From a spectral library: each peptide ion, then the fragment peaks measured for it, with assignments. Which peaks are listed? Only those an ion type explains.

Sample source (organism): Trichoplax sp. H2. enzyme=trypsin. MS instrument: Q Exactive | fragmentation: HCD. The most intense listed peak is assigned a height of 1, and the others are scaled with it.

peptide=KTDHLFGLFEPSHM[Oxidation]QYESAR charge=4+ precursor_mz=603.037
175.1181 ... 0.446 (y1),
318.1792 ... 0.163 (internal LFG),
333.1858 ... 0.188 (y3),
400.2066 ... 0.141 (b7++),
456.7451 ... 0.152 (b8++),
465.2062 ... 0.160 (b4-NH3),
467.2231 ... 0.133 (internal TDHL),
482.2327 ... 0.490 (b4),
487.2260 ... 0.167 (y8-CH4SO++),
519.2223 ... 0.225 (y8++),
579.2673 ... 0.379 (y10-CH4SO++),
595.3170 ... 0.259 (b5),
611.2653 ... 1.000 (y10++),
625.2883 ... 0.126 (y5),
666.7797 ... 0.155 (y11-H2O++),
717.3184 ... 0.156 (y12-CH4SO++),
749.3210 ... 0.123 (y12++),
749.8209 ... 0.126 (y12++ isotope),
753.3476 ... 0.218 (y6),
799.4053 ... 0.207 (b7),
802.3763 ... 0.153 (y14-CH4SO++),
834.3741 ... 0.149 (y14++),
900.3853 ... 0.137 (y7),
912.4905 ... 0.161 (b8),
1157.5236 ... 0.160 (y10-CH4SO),
1221.5270 ... 0.175 (y10)
How sure: 0.99

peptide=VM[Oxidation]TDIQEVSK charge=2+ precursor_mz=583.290
84.0449 ... 0.084 (imm(E-H2O)),
84.0812 ... 0.370 (imm(K-NH3)),
86.0968 ... 0.223 (imm(L/I)),
101.0711 ... 0.029 (imm(Q)),
102.0553 ... 0.048 (imm(E)),
129.1021 ... 1.000 (y1-H2O),
130.0858 ... 0.156 (y1-NH3),
147.1126 ... 0.204 (y1),
183.1127 ... 0.045 (b2-CH4SO),
234.1440 ... 0.100 (y2),
247.1106 ... 0.130 (b2),
590.3129 ... 0.038 (y5),
703.3964 ... 0.045 (y6),
818.4221 ... 0.070 (y7),
919.4698 ... 0.189 (y8)
How sure: 0.99

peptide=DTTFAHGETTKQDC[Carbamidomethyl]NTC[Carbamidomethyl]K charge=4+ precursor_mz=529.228
147.1122 ... 0.335 (y1),
189.0869 ... 1.000 (a2),
199.0713 ... 0.123 (b2-H2O),
209.1025 ... 0.123 (internal AH),
217.0819 ... 0.201 (b2),
221.1283 ... 0.865 (internal TF-CO),
249.1233 ... 0.260 (internal TF),
257.1596 ... 0.258 (internal KQ),
300.1178 ... 0.093 (b3-H2O),
307.1408 ... 0.096 (y2),
320.1601 ... 0.113 (internal TFA),
408.1887 ... 0.074 (y3),
454.1687 ... 0.087 (y7-H2O++),
522.2294 ... 0.084 (y4),
526.8947 ... 0.397 (y13+++),
550.5726 ... 0.290 (y14+++),
599.5950 ... 0.406 (y15+++),
628.2730 ... 0.247 (y10++),
633.2765 ... 0.331 (y16+++),
682.2645 ... 0.206 (y5),
712.3052 ... 0.085 (b7-H2O),
721.3045 ... 0.310 (y12++),
789.8300 ... 0.216 (y13++),
790.3369 ... 0.231 (y13++ isotope),
797.2948 ... 0.228 (y6),
825.3494 ... 0.072 (y14++),
825.8529 ... 0.080 (y14++ isotope),
908.3295 ... 0.082 (y7-NH3),
925.3498 ... 0.206 (y7)
How sure: 0.99